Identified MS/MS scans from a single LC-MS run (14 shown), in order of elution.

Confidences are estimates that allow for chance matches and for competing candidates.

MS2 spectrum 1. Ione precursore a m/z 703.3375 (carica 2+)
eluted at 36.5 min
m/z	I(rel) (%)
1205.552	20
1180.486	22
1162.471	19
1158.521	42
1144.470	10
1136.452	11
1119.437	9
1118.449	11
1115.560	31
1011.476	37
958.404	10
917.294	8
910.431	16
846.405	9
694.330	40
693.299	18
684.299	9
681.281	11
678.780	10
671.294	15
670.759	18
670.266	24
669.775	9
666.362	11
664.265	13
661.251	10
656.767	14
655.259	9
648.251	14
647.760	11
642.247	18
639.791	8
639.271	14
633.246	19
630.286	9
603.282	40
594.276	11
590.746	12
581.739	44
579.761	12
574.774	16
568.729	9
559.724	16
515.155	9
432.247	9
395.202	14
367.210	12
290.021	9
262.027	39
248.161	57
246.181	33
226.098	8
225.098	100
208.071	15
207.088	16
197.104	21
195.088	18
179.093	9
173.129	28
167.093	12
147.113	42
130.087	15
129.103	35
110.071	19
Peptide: SIGHTEDRFDTK
Assignment confidence: confident
Next best: none in contention
Elemental formula: C59H92N18O22; Matched intensity: 38%; Backbone bonds with an ion: 7 of 11
Fragment matches:
imm(H): 110.07
y1-H2O: 129.10
y1-NH3: 130.09
y1: 147.11
a2: 173.13
y2: 248.16
a4: 367.21
b4: 395.20
y9^2+: 574.77
b10^2+: 579.76
y10-H2O^2+: 594.28
y10^2+: 603.28
b11^2+: 630.29
y5: 666.36
p-H2O^2+: 694.33
y7: 910.43
y8: 1011.48
b10: 1158.52
y10: 1205.55

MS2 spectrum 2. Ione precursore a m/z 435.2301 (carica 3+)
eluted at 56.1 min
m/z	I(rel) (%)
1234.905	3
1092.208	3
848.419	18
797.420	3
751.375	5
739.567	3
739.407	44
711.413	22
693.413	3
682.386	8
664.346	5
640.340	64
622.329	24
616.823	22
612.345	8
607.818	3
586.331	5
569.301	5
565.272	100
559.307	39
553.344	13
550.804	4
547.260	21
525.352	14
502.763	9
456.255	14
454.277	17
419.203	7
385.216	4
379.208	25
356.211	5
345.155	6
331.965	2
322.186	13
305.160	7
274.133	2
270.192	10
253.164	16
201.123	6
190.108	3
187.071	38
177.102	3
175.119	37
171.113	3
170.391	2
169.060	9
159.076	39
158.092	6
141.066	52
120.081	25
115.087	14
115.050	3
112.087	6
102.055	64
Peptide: ADIRPSVEGGFR
Assignment confidence: confident
Next best: none in contention
Elemental formula: C56H90N18O18; Matched intensity: 81%; Backbone bonds with an ion: 10 of 11
Fragment matches:
imm(E): 102.06
imm(R-NH3): 112.09
internal-GG: 115.05
imm(F): 120.08
y1-NH3: 158.09
a2: 159.08
b2-H2O: 169.06
y1: 175.12
b2: 187.07
y3^2+: 190.11
internal-IR: 270.19
y5-H2O^2+: 274.13
y2-NH3: 305.16
y2: 322.19
y3: 379.21
internal-DIR: 385.22
y4-NH3: 419.20
internal-IRPS: 454.28
b4: 456.26
y9^2+: 502.76
y5-H2O: 547.26
y10^2+: 559.31
y5: 565.27
y11-H2O^2+: 607.82
a6: 612.35
y11^2+: 616.82
b6-H2O: 622.33
b6: 640.34
y6: 664.35
a7: 711.41
b7: 739.41
y7: 751.38
y8: 848.42

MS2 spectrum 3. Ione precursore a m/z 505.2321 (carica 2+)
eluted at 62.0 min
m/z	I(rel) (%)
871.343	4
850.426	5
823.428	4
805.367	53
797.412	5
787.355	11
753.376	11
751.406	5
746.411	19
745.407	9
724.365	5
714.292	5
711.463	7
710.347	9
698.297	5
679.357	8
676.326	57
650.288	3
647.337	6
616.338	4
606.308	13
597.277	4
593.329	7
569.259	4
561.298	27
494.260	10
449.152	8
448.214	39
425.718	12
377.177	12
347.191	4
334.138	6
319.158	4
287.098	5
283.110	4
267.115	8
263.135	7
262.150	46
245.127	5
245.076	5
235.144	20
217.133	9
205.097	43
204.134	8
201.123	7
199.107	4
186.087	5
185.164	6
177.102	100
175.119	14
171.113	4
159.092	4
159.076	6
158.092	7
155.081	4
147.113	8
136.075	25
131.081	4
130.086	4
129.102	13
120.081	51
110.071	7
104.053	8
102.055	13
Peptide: GFEDIADSR
Assignment confidence: confident
Next best: none in contention
Elemental formula: C42H64N12O17; Matched intensity: 58%; Backbone bonds with an ion: 7 of 8
Fragment matches:
imm(E): 102.06
imm(F): 120.08
y1-NH3: 158.09
y1: 175.12
a2: 177.10
b2: 205.10
internal-ED: 245.08
y2: 262.15
b3: 334.14
y3: 377.18
y4: 448.21
y5: 561.30
y6: 676.33
y7-H2O: 787.36
y7: 805.37
Probable co-eluting peptide: TGPFSSIDGK [z=2] - y1 147.11, b2 159.08, y2 204.13, y3 319.16, y6 606.31, y7 753.38, y8 850.43

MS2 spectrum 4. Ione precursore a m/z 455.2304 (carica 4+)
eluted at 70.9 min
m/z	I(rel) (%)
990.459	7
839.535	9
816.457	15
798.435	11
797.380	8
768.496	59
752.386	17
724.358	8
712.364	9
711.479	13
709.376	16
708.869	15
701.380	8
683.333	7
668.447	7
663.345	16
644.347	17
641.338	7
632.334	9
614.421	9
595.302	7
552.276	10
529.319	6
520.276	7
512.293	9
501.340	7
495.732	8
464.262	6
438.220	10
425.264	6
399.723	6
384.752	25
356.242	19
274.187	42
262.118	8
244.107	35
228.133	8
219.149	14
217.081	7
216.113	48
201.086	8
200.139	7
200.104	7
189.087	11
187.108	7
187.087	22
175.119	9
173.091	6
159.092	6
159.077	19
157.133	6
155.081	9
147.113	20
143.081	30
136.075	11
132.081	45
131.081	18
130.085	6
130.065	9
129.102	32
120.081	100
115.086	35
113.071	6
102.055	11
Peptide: GWASEDDLKAIDKDVR
Assignment confidence: confident
Next best: none in contention
Elemental formula: C78H124N22O28; Matched intensity: 26%; Backbone bonds with an ion: 9 of 15
Fragment matches:
imm(E): 102.06
imm(W): 159.09
y1: 175.12
a2: 216.11
b2: 244.11
y2: 274.19
y7-H2O^2+: 399.72
y8-NH3^2+: 464.26
y9^2+: 529.32
y5: 632.33
y11^2+: 644.35
y12^2+: 708.87
y12^2+ iso1: 709.38
y13^2+: 752.39
y7: 816.46

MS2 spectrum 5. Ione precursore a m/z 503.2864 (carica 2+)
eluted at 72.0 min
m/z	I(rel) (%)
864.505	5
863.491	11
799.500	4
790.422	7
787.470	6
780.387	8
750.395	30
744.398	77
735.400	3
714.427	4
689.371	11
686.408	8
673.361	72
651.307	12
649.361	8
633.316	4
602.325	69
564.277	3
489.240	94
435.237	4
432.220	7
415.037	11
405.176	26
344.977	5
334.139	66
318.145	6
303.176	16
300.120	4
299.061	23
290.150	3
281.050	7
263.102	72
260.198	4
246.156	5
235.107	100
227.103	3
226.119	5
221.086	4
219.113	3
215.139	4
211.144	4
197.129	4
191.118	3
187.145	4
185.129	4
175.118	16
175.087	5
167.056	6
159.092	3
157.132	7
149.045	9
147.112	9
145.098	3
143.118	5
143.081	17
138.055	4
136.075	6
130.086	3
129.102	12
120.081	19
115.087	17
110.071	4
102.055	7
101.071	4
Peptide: AALTM[Oxidation]IELK
Assignment confidence: probable
Next best: none in contention
Elemental formula: C44H80N10O14S; Matched intensity: 13%; Backbone bonds with an ion: 5 of 8
Fragment matches:
imm(E): 102.06
a2: 115.09
y1-H2O: 129.10
y1-NH3: 130.09
b2: 143.08
y1: 147.11
y2: 260.20
y5: 649.36
y6-CH4SO: 686.41
y6: 750.40
y7: 863.49
Probable co-eluting peptide: DFAALGEAGR [z=2] - y1 175.12, b2 263.10, y3 303.18, b3 334.14, b4 405.18, y4 432.22, y5 489.24, y6 602.33, y7 673.36, y8 744.40

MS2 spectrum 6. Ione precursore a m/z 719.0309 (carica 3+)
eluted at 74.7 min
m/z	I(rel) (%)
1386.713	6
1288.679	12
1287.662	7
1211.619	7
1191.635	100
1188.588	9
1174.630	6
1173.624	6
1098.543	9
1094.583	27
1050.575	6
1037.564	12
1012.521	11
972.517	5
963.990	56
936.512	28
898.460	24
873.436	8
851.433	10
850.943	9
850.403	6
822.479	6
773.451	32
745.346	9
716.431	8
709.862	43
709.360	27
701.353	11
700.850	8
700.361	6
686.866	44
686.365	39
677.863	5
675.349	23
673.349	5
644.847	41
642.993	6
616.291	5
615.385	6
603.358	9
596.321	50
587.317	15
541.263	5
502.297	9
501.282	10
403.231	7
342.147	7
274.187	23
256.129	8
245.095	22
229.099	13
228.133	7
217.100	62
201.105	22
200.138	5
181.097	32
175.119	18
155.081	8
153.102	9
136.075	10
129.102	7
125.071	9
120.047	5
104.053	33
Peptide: MPPESAGVVVSEVKEDSPAAR
Assignment confidence: confident
Next best: none in contention
Elemental formula: C91H151N25O33S; Matched intensity: 25%; Backbone bonds with an ion: 11 of 20
Fragment matches:
imm(M): 104.05
y1: 175.12
a2: 201.11
internal-AGV: 228.13
b2: 229.10
internal-SPA: 256.13
y5: 501.28
internal-PESAGV: 541.26
y19^3+: 642.99
y20^3+: 675.35
y7: 745.35
b9-H2O: 850.40
y17^2+: 850.94
y8: 873.44
y19^2+: 963.99
y9: 972.52
y20^2+: 1012.52
y11: 1188.59
y12: 1287.66
y13: 1386.71
Probable co-eluting peptide: M[Oxidation]PPGTYGTIVEVR [z=2] - b2 245.10, y2 274.19, b3 342.15, y3 403.23, y4 502.30, y5 615.39, y6 716.43, y7 773.45, y8 936.51, y9 1037.56, y10 1094.58, y11 1191.64, y12 1288.68

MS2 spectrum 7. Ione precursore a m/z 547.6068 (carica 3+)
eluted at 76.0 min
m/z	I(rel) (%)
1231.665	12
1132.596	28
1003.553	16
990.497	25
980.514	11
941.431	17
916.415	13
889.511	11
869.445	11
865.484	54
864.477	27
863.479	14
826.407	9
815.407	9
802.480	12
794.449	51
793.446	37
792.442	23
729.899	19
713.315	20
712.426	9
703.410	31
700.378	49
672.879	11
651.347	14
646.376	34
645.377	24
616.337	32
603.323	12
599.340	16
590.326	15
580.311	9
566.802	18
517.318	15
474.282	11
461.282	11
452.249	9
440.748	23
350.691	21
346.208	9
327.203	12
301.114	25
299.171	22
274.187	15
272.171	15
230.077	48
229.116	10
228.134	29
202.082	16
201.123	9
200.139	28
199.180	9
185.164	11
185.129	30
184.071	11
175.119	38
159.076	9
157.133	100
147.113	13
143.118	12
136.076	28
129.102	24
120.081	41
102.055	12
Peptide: GTERDPGLDPEWIR
Assignment confidence: probable
Next best: none in contention
Elemental formula: C71H109N21O24; Matched intensity: 15%; Backbone bonds with an ion: 7 of 13
Fragment matches:
imm(E): 102.06
b2: 159.08
y1: 175.12
y5^2+: 350.69
y3: 474.28
y4: 603.32
y5: 700.38
b7: 713.32
y6: 815.41
b8: 826.41
b9: 941.43
Probable co-eluting peptide: AINLVENSVLESAKR [z=3] - b2 185.13, b3 299.17, y4 461.28, y5 590.33, y6 703.41, y7 802.48, y8 889.51, y9 1003.55, y10 1132.60, y11 1231.67

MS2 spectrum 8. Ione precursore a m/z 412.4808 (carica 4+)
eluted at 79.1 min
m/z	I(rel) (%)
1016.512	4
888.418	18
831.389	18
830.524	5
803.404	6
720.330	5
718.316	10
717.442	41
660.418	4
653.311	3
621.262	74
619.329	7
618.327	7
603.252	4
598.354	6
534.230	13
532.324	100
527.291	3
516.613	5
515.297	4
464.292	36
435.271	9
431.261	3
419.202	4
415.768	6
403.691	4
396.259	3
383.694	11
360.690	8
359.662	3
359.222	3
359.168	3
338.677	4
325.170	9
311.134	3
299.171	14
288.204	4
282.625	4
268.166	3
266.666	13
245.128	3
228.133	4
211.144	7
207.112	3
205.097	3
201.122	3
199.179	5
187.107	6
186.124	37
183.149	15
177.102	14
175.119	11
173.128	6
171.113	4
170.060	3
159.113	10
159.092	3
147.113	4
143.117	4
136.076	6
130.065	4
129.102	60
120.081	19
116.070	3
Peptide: VSDRFDPLGKPFLR
Assignment confidence: confident
Next best: none in contention
Elemental formula: C76H119N21O20; Matched intensity: 43%; Backbone bonds with an ion: 10 of 13
Fragment matches:
imm(F): 120.08
a2: 159.11
y1: 175.12
b2: 187.11
y4^2+: 266.67
internal-PLG: 268.17
y2: 288.20
internal-SDR: 359.17
y6^2+: 359.22
internal-PLGK: 396.26
y7^2+: 415.77
internal-DRF: 419.20
y3: 435.27
y8^2+: 464.29
y4-NH3: 515.30
y13^3+: 516.61
y4: 532.32
internal-DRFD: 534.23
y5: 660.42
y6: 717.44
b6: 720.33
y7: 830.52

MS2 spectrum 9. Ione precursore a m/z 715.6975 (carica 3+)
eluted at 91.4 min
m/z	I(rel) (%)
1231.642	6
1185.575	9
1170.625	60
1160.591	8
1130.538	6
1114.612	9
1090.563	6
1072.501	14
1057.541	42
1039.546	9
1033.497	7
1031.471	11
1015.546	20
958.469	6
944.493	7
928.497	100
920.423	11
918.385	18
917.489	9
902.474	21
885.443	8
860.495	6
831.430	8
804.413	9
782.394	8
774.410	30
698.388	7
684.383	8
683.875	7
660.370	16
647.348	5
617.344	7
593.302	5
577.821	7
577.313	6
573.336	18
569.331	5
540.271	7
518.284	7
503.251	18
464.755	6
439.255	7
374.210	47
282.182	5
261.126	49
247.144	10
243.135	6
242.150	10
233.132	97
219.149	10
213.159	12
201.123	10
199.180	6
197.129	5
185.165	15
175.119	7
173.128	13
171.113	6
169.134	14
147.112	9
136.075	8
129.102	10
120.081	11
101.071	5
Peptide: IVEDM[Oxidation]ANEIVLQNSPVTTR
Assignment confidence: confident
Next best: none in contention
Elemental formula: C90H153N25O33S; Matched intensity: 21%; Backbone bonds with an ion: 9 of 18
Fragment matches:
imm(Q): 101.07
y1: 175.12
a2: 185.17
b2: 213.16
y5: 573.34
y6: 660.37
y7: 774.41
y8-NH3: 885.44
y8: 902.47
b8: 918.39
y9: 1015.55
b9: 1031.47
y10: 1114.61
b10: 1130.54
Probable co-eluting peptide: M[Oxidation]ILEPDVVEIEK [z=2] - y1 147.11, b2 261.13, b3 374.21, b4 503.25, y4 518.28, y8 928.50, y9 1057.54, y10 1170.63

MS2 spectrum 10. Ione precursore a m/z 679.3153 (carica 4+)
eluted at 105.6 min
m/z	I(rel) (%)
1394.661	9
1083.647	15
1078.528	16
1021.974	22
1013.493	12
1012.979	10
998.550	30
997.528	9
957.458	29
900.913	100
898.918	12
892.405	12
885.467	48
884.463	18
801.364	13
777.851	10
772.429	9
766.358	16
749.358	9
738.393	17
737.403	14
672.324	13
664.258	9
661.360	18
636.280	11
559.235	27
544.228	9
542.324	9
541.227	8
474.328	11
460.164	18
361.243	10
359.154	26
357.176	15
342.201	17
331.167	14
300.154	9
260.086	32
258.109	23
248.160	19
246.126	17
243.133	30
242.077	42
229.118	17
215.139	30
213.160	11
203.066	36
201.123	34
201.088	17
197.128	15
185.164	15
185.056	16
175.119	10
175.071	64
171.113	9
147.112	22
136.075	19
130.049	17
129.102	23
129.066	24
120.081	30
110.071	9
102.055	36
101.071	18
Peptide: DSGAEVIELPGDHHFDENYDLLTK
Assignment confidence: probable
Next best: none in contention
Elemental formula: C119H176N30O43; Matched intensity: 73%; Backbone bonds with an ion: 13 of 23
Fragment matches:
internal-GA-CO: 101.07
imm(E): 102.06
imm(H): 110.07
imm(F): 120.08
internal-GA: 129.07
y1-H2O: 129.10
imm(Y): 136.08
y1: 147.11
a2: 175.07
b2-H2O: 185.06
internal-VI-CO: 185.16
internal-LT-H2O: 197.13
internal-AE: 201.09
internal-EV-CO: 201.12
b2: 203.07
internal-VI: 213.16
internal-LT: 215.14
internal-EV: 229.12
b3-H2O: 242.08
internal-IE: 243.13
y2: 248.16
internal-GAE: 258.11
b3: 260.09
internal-AEV: 300.15
internal-EVI: 342.20
internal-GAEV: 357.18
y3: 361.24
b5: 460.16
y4: 474.33
b6-H2O: 541.23
internal-PGDHH: 544.23
b6: 559.24
b7: 672.32
y12^2+: 766.36
b8: 801.36
y15-NH3^2+: 892.41
y15^2+: 900.91
y16^2+: 957.46
y17-H2O^2+: 1012.98
y17^2+: 1021.97
y18^2+: 1078.53
y11: 1394.66

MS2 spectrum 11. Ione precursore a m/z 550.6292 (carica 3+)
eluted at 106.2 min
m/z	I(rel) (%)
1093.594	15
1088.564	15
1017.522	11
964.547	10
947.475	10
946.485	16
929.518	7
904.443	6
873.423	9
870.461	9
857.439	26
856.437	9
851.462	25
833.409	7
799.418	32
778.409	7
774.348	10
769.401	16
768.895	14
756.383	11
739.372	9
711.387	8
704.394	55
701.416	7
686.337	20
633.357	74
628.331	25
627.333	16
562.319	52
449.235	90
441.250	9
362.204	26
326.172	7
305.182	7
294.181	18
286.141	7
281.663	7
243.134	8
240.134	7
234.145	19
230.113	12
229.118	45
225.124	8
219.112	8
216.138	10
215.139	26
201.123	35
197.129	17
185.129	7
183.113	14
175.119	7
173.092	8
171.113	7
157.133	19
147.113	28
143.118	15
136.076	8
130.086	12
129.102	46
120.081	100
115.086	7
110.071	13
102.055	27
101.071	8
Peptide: LDAEKELFAAISGASK
Assignment confidence: confident
Next best: none in contention
Elemental formula: C73H120N18O25; Matched intensity: 73%; Backbone bonds with an ion: 13 of 15
Fragment matches:
imm(E): 102.06
imm(F): 120.08
y1-H2O: 129.10
y1-NH3: 130.09
y1: 147.11
internal-AI-CO: 157.13
y4-NH3^2+: 173.09
internal-AI: 185.13
a2: 201.12
internal-EL-CO: 215.14
internal-FA: 219.11
y5^2+: 225.12
b2: 229.12
y2: 234.15
internal-EL: 243.13
y6^2+: 281.66
y3: 305.18
y4: 362.20
y5: 449.24
y6: 562.32
y7: 633.36
b6: 686.34
y8: 704.39
y14^2+: 711.39
y15^2+: 768.90
y15^2+ iso1: 769.40
b7: 799.42
y9: 851.46
b8: 946.49
y10: 964.55
b9: 1017.52
b10: 1088.56
y11: 1093.59

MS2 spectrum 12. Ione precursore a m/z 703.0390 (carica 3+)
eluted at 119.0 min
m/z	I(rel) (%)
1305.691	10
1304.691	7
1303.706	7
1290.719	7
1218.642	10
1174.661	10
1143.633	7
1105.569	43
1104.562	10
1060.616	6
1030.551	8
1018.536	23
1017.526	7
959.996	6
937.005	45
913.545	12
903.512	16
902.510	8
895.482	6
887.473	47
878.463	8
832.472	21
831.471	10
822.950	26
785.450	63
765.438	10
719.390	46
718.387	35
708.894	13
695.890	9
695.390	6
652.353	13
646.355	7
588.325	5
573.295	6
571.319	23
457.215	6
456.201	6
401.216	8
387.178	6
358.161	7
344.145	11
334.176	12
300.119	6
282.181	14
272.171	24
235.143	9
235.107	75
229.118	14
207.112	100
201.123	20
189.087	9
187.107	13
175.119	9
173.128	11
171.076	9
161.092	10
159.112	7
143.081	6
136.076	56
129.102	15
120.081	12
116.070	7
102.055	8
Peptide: AYVEDLLENFKPGEILTR
Assignment confidence: confident
Next best: none in contention
Elemental formula: C96H151N23O30; Matched intensity: 56%; Backbone bonds with an ion: 12 of 17
Fragment matches:
imm(E): 102.06
imm(F): 120.08
imm(Y): 136.08
y1: 175.12
internal-VE-CO: 201.12
a2: 207.11
internal-VE: 229.12
b2: 235.11
b3: 334.18
internal-VED: 344.15
internal-EDL: 358.16
y11^2+: 652.35
y12^2+: 708.89
y13^2+: 765.44
y7: 785.45
y14^2+: 822.95
y15-H2O^2+: 878.46
y15^2+: 887.47
y8: 913.55
y16^2+: 937.01
y17^2+: 1018.54
y9: 1060.62
y10: 1174.66
y11: 1303.71
Probable co-eluting peptide: VSLSDAIFGLEPR [z=2] - b2 187.11, y2 272.17, y3 401.22, y5 571.32, y6 718.39, y7 831.47, y8 902.51, y10 1104.56, y12 1304.69

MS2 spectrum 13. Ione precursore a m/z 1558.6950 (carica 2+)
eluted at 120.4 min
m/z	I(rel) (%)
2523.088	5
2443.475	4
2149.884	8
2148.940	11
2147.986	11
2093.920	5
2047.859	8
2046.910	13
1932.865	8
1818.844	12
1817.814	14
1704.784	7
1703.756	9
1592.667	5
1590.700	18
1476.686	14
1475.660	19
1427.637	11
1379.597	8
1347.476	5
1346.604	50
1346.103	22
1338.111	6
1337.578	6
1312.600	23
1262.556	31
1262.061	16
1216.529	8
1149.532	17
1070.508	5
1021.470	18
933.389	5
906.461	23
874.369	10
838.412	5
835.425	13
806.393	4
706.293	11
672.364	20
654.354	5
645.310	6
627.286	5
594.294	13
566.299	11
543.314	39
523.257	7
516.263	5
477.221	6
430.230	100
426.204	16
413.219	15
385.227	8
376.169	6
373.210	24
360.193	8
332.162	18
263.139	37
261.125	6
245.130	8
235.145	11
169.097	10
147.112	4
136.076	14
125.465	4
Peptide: VYYPAPFMTNDNLDYYQDAYEIGPEK
Assignment confidence: confident
Next best: none in contention
Elemental formula: C144H198N30O46S; Matched intensity: 81%; Backbone bonds with an ion: 21 of 25
Fragment matches:
imm(Y): 136.08
y1: 147.11
internal-PA: 169.10
a2: 235.15
b2-H2O: 245.13
internal-YP: 261.13
b2: 263.14
internal-YPA: 332.16
y3: 373.21
internal-PFM: 376.17
internal-PAPF: 413.22
b3: 426.20
y4: 430.23
internal-PFMT: 477.22
b4: 523.26
y5: 543.31
a5: 566.30
b5: 594.29
internal-PAPFMT: 645.31
y6-H2O: 654.35
y6: 672.36
internal-PFMTND: 706.29
y7: 835.43
b7: 838.41
y8: 906.46
y9: 1021.47
b9: 1070.51
y10: 1149.53
y21^2+: 1262.06
y21^2+ iso1: 1262.56
y11: 1312.60
y23-NH3^2+: 1337.58
y23^2+: 1346.10
y23^2+ iso1: 1346.60
y24^2+: 1427.64
y12: 1475.66
y13: 1590.70
y14: 1703.76
y15: 1817.81
y16: 1932.87
y17: 2046.91
y21: 2523.09

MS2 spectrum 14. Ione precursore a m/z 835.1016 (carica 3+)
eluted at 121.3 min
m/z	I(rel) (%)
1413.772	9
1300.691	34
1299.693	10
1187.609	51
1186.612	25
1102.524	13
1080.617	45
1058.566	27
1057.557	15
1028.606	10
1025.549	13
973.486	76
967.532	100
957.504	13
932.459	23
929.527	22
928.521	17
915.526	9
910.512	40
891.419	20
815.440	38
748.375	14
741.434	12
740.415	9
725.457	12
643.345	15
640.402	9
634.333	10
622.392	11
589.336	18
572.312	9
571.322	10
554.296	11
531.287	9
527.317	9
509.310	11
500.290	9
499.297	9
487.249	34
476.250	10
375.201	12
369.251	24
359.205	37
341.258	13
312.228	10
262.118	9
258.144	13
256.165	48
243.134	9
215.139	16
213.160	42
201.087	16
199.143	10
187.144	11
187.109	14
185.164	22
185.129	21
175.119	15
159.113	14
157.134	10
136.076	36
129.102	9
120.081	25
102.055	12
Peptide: VLVAGSLPPIFGSYEPQNFQPSR
Assignment confidence: probable
Next best: none in contention
Elemental formula: C116H175N29O33; Matched intensity: 33%; Backbone bonds with an ion: 10 of 22
Fragment matches:
imm(E): 102.06
imm(F): 120.08
imm(Y): 136.08
y1: 175.12
a2: 185.16
b2: 213.16
internal-GSL: 258.14
b3: 312.23
y3: 359.21
y8^2+: 487.25
b6-H2O: 509.31
b6: 527.32
b7-H2O: 622.39
y5: 634.33
b7: 640.40
y6: 748.38
y16^2+: 932.46
y8: 973.49
y9: 1102.52
Probable co-eluting peptide: LAALLEELGNLNLER [z=2] - b2 185.13, b3 256.17, b4 369.25, y4 531.29, b7 740.42, y7 815.44, y8 928.52, y10 1186.61, y11 1299.69

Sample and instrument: Proteins were cut into peptides with trypsin. How were the spectra acquired? On Orbitrap Exploris 480, using HCD.